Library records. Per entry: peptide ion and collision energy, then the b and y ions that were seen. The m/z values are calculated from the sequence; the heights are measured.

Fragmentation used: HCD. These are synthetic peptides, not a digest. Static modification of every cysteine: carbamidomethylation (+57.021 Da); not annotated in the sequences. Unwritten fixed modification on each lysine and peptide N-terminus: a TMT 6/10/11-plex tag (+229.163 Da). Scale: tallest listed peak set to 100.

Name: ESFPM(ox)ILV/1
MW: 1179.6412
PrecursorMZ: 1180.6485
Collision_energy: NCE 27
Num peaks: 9
359.21 15 b1+
446.24 16 b2+
588.34 24 y5+
593.31 100 b3+
690.37 3 b4+
735.41 4 y6+
837.40 14 b5+
950.49 37 b6+
1063.57 34 b7+

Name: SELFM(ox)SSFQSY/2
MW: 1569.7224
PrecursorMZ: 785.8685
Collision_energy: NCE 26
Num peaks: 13
182.08 37 y1+
269.11 32 y2+
397.17 13 y3+
446.24 12 b2+
544.24 3 y4+
559.33 33 b3+
706.40 60 b4+
853.43 55 b5+
940.46 42 b6+
1027.50 100 b7+
1174.57 68 b8+
1302.62 42 b9+
1389.66 7 b10+

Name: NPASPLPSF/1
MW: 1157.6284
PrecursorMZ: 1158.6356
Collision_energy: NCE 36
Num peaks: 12
253.12 8 y2+
344.21 100 b1+
350.17 39 y3+
441.27 27 b2+
463.26 2 y4+
512.30 62 b3+
560.31 2 y5+
599.34 74 b4+
647.34 1 y6+
696.39 6 b5+
809.47 14 b6+
815.43 1 y8+

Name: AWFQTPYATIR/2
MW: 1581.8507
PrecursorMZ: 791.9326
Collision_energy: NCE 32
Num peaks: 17
175.12 42 y1+
288.20 6 y2+
301.21 100 b1+
389.25 7 y3+
487.29 40 b2+
634.36 30 b3+
720.40 31 y6+
762.41 38 b4+
821.45 23 y7+
863.46 54 b5+
949.51 29 y8+
1096.58 42 y9+
1123.58 11 b7+
1194.61 10 b8+
1282.66 52 y10+
1295.66 11 b9+
1408.75 15 b10+